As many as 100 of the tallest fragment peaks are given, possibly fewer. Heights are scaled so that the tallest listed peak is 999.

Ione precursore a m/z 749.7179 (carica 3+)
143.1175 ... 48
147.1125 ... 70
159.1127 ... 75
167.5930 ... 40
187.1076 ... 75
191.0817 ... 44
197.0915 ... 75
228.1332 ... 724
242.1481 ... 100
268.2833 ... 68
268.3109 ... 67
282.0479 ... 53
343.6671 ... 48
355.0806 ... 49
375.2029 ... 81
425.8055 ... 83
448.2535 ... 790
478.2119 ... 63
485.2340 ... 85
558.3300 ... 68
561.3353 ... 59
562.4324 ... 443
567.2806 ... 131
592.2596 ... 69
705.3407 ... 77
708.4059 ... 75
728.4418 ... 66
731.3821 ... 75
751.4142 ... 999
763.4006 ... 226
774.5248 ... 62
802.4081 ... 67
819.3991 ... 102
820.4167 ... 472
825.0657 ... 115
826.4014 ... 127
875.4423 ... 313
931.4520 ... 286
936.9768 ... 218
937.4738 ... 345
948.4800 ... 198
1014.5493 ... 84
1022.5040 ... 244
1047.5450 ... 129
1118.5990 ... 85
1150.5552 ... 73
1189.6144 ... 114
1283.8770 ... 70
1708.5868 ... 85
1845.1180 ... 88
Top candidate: [Carbamyl]-ALFPSTAQAQAAVQGPVGTDFK (prob. 99%)
Chemical formula: C100H155N27O32 | Theoretical neutral mass: 2246.1331 Da | Share of listed intensity explained: 42% | Bond coverage: 11 of 21 | Source protein: BUB3-interacting and GLEBS motif-containing protein ZNF207 (ZNF207, O43670) | Location: 284-305 | Protein's organism: Homo sapiens | Order not shown by the fragments: A1-L2, P4-A7, Q8-Q10, P16-V17, G18-F21
Interpreted peaks:
147.1125: y1
567.2806: y5
763.4006: y7
820.4167: y8
948.4800: y9
1047.5450: y10
1118.5990: y11
1189.6144: y12
936.9768: y19²⁺
228.1332: b2
375.2029: b3
731.3821: b7
802.4081: y8-H2O
931.4520: y9-NH3
242.1481: internal AAV
485.2340: internal PSTAQ
937.4738: y19²⁺ M+1

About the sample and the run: Species: Homo sapiens. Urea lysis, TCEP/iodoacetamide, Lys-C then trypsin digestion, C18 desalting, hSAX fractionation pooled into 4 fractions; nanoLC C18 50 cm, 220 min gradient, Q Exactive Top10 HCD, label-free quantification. Sample conditions: strain: NB4; material: cells; medium: RPMI-1640; method: label-free nanoLC-MS/MS, Q Exactive, Top10 HCD. Protease used: trypsin. Peptides were fragmented with HCD.